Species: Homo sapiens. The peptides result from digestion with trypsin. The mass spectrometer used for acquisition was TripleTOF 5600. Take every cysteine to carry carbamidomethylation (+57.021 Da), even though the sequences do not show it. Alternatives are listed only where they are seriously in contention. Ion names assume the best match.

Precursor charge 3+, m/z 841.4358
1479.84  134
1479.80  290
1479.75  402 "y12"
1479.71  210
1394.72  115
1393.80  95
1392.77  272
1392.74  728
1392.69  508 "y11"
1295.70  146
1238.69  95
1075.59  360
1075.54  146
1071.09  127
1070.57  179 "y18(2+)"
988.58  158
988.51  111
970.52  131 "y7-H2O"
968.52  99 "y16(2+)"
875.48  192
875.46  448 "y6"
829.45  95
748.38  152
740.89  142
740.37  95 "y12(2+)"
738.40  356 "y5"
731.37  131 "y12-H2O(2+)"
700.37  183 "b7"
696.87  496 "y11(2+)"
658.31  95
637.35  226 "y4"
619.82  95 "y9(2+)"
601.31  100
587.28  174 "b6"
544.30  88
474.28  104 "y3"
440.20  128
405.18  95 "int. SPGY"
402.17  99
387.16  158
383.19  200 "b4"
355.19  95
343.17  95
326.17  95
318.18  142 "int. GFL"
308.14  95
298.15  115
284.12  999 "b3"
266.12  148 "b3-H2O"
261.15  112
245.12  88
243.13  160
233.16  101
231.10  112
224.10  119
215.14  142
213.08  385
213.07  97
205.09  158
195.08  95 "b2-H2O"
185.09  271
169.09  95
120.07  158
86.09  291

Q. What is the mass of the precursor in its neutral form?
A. The value is 2521.286 Da, the product of (m/z − 1.00728) and 3.

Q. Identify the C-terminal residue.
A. Arginine (R).

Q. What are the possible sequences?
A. DPAVGFLETISPGYSIHTYLWR
Probability correct: 99%
Other contenders: none